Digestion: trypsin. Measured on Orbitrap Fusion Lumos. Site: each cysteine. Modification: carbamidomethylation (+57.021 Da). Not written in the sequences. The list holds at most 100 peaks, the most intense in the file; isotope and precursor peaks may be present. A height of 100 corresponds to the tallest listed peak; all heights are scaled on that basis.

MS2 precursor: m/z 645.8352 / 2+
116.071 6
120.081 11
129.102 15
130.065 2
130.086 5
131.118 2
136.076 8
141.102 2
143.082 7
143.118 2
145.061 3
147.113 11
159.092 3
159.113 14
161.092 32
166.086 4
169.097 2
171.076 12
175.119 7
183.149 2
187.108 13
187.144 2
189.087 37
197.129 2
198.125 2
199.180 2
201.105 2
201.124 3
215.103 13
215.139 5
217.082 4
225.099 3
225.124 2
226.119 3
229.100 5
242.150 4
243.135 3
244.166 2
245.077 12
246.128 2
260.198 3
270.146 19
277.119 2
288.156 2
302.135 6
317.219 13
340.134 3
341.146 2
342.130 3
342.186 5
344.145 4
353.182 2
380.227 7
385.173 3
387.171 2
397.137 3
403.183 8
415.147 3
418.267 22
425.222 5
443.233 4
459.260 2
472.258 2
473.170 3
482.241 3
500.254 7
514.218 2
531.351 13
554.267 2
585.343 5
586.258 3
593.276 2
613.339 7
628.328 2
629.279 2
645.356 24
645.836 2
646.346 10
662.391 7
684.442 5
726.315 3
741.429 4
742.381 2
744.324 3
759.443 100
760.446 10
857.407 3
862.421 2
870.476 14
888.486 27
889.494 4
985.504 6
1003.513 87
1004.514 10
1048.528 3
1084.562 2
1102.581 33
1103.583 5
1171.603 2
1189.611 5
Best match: TSVN[Deamidated]EPMLTGIK (99%)
Formula: C55H95N13O20S
Calculated mass: 1289.6537 Da
Precursor error: +1.7 ppm
Share of listed intensity explained: 78%
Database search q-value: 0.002
Neutral mass: 1289.656 Da
Residues the ladder does not order: none
Marked peaks: 759.443 y7, 1003.513 y9, 189.087 b2, 1102.581 y10, 161.092 a2, 888.486 y8, 418.267 y4, 270.146 b3-H2O, 129.102 y1-H2O, 159.113 internal SV-CO, 870.476 y8-H2O, 215.103 internal VN[Deamidated], 187.108 internal SV, 317.219 y3, 531.351 y5, 171.076 b2-H2O, 245.077 internal N[Deamidated]E, 147.113 y1, 760.446 y7 isotope, 1004.514 y9 isotope, 403.183 b4, 613.339 internal PMLTGI, 500.254 internal PMLTG, 662.391 y6, 380.227 y7^2+, 302.135 internal SVN[Deamidated], 985.504 y9-H2O, 342.186 internal PML, 215.139 internal LT, 1189.611 y11, 130.086 y1-NH3, 1103.583 y10 isotope, 229.100 internal PM, 217.082 internal N[Deamidated]E-CO, 741.429 y7-H2O, 443.233 internal PMLT, 344.145 internal VN[Deamidated]E, 889.494 y8 isotope, 342.130 internal N[Deamidated]EP, 473.170 internal N[Deamidated]EPM, 260.198 y2, 385.173 b4-H2O, 169.097 internal SV-H2O, 514.218 b5-H2O, 629.279 b6, 187.144 internal LT-CO, 288.156 b3, 1084.562 y10-H2O, 197.129 internal LT-H2O, 201.105 internal PM-CO, 645.836 precursor^2+, 1171.603 y11-H2O